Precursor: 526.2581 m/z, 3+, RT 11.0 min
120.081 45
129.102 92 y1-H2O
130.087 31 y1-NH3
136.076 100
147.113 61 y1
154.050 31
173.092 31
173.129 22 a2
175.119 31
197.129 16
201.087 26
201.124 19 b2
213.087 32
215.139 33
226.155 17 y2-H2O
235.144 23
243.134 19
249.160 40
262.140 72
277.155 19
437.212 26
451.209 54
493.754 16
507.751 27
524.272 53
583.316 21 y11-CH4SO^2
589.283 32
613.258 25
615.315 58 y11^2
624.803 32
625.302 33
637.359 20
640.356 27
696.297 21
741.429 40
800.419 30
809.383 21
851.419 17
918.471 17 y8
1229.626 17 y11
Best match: ISM[Oxidation]PDVDLNM[Oxidation]KGPK
Confidence: fairly high, 90%
Modified residues: oxidation on M3 and oxidation on M10
Elemental formula: C66H113N17O23S2
Precursor mass error: -7.1 ppm
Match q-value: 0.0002

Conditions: Recorded for this sample: strain: H9c2. The sample was digested using trypsin. These are HCD spectra.